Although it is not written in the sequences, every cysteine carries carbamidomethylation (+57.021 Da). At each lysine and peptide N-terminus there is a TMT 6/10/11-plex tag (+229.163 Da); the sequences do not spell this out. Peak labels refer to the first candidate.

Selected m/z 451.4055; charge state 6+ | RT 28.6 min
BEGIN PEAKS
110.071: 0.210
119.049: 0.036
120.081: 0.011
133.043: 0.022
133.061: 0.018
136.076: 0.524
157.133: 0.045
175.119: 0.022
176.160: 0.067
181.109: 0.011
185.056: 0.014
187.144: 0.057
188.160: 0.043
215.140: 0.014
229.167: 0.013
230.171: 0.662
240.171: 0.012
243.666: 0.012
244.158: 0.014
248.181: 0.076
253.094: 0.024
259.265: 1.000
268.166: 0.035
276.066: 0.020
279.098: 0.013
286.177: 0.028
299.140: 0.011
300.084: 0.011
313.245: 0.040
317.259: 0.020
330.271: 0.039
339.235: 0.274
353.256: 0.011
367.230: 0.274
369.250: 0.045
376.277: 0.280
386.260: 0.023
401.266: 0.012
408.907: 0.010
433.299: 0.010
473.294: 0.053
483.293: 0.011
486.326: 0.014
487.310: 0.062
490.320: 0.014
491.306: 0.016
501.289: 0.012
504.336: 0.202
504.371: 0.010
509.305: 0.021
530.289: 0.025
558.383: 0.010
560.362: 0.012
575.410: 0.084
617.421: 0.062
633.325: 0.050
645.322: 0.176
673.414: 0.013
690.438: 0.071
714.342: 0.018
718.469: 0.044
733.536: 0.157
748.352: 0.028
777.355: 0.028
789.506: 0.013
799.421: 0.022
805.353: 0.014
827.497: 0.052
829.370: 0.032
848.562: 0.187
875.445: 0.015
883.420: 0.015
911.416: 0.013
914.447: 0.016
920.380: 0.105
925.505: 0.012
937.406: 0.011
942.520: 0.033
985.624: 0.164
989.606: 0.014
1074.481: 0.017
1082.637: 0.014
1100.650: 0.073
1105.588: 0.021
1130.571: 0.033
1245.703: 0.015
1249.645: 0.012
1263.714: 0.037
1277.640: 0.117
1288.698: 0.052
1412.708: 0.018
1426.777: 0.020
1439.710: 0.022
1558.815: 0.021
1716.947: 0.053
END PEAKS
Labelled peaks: 376.277 -> y1 +K; 733.536 -> y2 +K; 848.562 -> y3 +D; 985.624 -> y4 +H; 1100.650 -> y5 +D; 1263.714 -> y6 +Y; 1426.777 -> y7 +Y; 367.230 -> b1 +H; 530.289 -> b2 +Y; 645.322 -> b3 +D; 805.353 -> b4 +C; 920.380 -> b5 +D; 1277.640 -> b6 +K; 1082.637 -> y5-H2O; 1245.703 -> y6-H2O; 339.235 -> a1; 777.355 -> a4; 1249.645 -> a6; 253.094 -> DH internal; 276.066 -> DC internal; 279.098 -> YD internal; 473.294 -> DK internal; 633.325 -> CDK internal; 748.352 -> DCDK internal; 799.421 -> DKYY internal; 110.071 -> imm. H; 133.043 -> imm. C(cam); 136.076 -> imm. Y; 230.171 -> intact tag
What it could be: {"HYDCDKYYDHDKK": 0.99}
Modified residues: only the fixed ones
Theoretical neutral mass: 2702.3934 Da
Explained intensity: 55%
Protein match: Uncharacterized protein YnzH (ynzH, O31802)
Location: 29-41
Protein's organism: Bacillus subtilis
Neutral mass: 2702.389 Da

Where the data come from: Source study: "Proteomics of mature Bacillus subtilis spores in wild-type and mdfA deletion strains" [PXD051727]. Species: Bacillus subtilis PY79. Conditions of this sample: strain: PY79; material: mature spores; extract: high pH reversed-phase peptide fraction; fraction: 4. The peptides come from proteins digested with trypsin. Spectra from Orbitrap Fusion.